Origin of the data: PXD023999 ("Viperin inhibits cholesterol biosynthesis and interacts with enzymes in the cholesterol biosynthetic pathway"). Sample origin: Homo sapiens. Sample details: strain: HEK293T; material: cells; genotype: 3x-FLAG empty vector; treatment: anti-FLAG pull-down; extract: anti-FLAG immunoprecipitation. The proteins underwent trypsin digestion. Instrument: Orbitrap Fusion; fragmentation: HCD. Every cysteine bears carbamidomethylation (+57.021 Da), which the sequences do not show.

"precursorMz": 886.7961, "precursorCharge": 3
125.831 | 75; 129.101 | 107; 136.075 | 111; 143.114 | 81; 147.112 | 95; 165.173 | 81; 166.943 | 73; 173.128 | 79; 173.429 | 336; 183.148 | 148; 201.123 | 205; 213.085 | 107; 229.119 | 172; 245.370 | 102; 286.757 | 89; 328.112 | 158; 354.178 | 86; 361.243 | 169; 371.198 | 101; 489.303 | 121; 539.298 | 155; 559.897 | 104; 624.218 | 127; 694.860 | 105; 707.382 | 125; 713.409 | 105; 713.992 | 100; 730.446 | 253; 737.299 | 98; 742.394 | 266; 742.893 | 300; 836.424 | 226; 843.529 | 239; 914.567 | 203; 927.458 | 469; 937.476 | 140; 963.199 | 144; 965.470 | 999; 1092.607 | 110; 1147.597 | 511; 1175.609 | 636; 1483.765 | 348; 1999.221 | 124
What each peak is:
  147.112 y1
  361.243 y3
  489.303 y4
  730.446 y6
  843.529 y7
  914.567 y8
  1483.765 y13
  742.394 y13²⁺
  371.198 b3
  539.298 b5
  707.382 b7
  836.424 b8
  965.470 b9
  1175.609 b11
  129.101 y1-H2O
  713.409 y6-NH3
  354.178 b3-NH3
  937.476 a9
  213.085 internal-PD
  328.112 internal-PDD
  742.893 y13²⁺ iso1
Interpretation: DVRPAPAEEPLPDDNQAIQLQTLK, 0.99
Mods: none | Calculated monoisotopic mass: 2657.3661 Da | Error: +0.2 ppm | Explained intensity: 59% | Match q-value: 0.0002 | Source protein: Ras-responsive element-binding protein 1 (RREB1, Q92766) | Precursor neutral mass: 2657.366 Da | Order taken from the database: D1-R3, P4-A5, P6-A7, P10-L11, P12-Q16, Q19-L20, T22-L23